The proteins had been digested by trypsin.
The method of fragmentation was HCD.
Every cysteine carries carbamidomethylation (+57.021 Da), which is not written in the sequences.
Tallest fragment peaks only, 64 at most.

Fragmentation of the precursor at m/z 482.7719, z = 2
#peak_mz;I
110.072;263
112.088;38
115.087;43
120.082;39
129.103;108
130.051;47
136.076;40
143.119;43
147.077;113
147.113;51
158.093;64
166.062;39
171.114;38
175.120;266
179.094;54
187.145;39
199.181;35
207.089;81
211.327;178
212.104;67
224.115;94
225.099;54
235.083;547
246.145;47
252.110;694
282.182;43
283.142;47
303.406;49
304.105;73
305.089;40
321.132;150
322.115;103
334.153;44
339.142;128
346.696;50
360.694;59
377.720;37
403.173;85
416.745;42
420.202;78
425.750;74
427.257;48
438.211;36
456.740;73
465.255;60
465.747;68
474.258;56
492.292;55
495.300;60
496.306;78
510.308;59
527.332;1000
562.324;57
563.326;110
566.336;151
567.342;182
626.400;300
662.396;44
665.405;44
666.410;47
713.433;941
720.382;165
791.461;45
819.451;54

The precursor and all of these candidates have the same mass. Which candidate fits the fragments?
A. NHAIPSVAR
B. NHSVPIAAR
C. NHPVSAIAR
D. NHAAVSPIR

B
Tally of matched b and y ions: 4 for A, 8 for B, 4 for C and 4 for D.

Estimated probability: 99%
Ions assigned:
| m/z | ion |
|---|---|
| 175.120 | y(1) |
| 527.332 | y(5) |
| 626.400 | y(6) |
| 713.433 | y(7) |
| 425.750 | y(8)^2 |
| 252.110 | b(2) |
| 339.142 | b(3) |
| 438.211 | b(4) |
| 158.093 | y(1)-NH3 |
| 510.308 | y(5)-NH3 |
| 416.745 | y(8)-H2O^2 |
| 235.083 | b(2)-NH3 |
| 321.132 | b(3)-H2O |
| 322.115 | b(3)-NH3 |
| 420.202 | b(4)-H2O |
| 224.115 | a(2) |
| 474.258 | p-NH3^2 |
| 207.089 | int(HS-H2O) |
| 225.099 | int(HS) |
| 282.182 | int(PIA) |
| 110.072 | immonium H |
| 112.088 | immonium R-NH3 |